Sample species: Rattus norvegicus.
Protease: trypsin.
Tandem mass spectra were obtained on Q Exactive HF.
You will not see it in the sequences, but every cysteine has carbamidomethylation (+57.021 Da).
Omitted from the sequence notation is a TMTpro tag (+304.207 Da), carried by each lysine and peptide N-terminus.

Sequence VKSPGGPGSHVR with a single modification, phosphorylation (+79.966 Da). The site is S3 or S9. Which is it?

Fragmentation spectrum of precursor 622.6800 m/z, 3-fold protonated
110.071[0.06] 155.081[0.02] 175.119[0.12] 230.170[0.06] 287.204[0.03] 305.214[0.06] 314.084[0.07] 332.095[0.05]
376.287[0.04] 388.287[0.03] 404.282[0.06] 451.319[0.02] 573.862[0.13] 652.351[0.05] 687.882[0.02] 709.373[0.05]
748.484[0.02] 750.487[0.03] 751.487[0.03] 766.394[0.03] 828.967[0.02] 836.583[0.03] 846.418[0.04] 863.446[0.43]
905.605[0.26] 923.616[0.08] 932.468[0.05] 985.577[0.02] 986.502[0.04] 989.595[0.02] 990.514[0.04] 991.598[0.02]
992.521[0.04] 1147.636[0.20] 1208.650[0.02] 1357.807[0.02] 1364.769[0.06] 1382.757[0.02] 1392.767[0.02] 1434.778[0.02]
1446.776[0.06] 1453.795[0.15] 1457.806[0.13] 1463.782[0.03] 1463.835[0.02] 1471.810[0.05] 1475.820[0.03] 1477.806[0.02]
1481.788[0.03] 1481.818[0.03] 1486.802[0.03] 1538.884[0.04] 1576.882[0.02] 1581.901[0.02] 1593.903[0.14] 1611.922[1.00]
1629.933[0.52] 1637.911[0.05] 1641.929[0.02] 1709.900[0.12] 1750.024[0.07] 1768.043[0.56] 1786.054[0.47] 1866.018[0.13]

On the basis of y_6 at 652.351, y_7 at 709.373 and y_9 at 863.446, the site that fits is S3, not S9. The answer is S3, corresponding to VKS[Phospho]PGGPGSHVR.

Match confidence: 0.99
Ions assigned: imm H 110.071 | y_1 175.119 | intact tag 305.214 | a_1 376.287 | b_1 404.282 | y_6 652.351 | y_7 709.373 | y_8 766.394 | b_2 836.583 | y_9-NH3 846.418 | y_9 863.446 | b_3-H3PO4 905.605 | y_10-H3PO4 932.468 | b_3-H2O 985.577 | b_9-H3PO4 1357.807 | y_11-H3PO4 1364.769 | precursor 1866.018